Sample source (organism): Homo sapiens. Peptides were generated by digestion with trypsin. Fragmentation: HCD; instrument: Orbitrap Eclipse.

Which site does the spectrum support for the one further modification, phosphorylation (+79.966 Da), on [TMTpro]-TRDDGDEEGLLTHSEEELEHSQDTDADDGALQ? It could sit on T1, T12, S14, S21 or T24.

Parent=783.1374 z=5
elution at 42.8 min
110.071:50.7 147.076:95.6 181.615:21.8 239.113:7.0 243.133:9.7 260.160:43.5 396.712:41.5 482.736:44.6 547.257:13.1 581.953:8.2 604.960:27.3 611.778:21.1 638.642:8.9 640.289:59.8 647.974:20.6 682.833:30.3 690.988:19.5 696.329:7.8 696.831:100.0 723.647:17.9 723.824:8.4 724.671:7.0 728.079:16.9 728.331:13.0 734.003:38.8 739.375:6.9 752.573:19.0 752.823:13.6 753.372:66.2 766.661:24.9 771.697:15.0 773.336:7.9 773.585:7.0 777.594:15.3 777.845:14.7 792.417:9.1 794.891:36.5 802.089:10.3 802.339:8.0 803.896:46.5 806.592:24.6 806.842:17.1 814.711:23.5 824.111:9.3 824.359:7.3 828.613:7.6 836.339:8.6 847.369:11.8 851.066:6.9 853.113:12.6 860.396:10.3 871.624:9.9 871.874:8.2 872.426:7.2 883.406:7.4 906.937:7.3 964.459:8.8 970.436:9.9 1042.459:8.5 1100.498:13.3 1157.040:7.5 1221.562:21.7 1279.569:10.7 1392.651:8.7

Agreement with b13+++ at 581.953, b12++ at 803.896 and b13++ at 872.426 is found for S14 but not for T12. Checked against b16+++ at 723.647, b17+++ at 766.661 and b19+++ at 847.369: S14 fits, no fit for S21. Checked against b16+++ at 723.647, b17+++ at 766.661 and b19+++ at 847.369: S14 fits, no fit for T24. The location is S14: [TMTpro]-TRDDGDEEGLLTHS[Phospho]EEELEHSQDTDADDGALQ.

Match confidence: probable
Runners-up: [TMTpro]-TRDDGDEEGLLT[Phospho]HSEEELEHSQDTDADDGALQ, outside chance
Matched peaks (first sequence):
696.831 → b10++
147.076 → y1
753.372 → b11++
640.289 → b9++
110.071 → imm. H
803.896 → b12++
482.736 → b6++
260.160 → y2
396.712 → b4++
794.891 → b12-H2O++
766.661 → b17+++
1221.562 → b19-H3PO4++
611.778 → b8++
723.647 → b16+++
1100.498 → b17-H3PO4++
547.257 → b7++
847.369 → b19+++
1279.569 → b9
243.133 → y2-NH3
792.417 → b4
964.459 → b6
1392.651 → b10
581.953 → b13+++
1157.040 → b18-H3PO4++
906.937 → b14-H3PO4++
872.426 → b13++
239.113 → internal-TH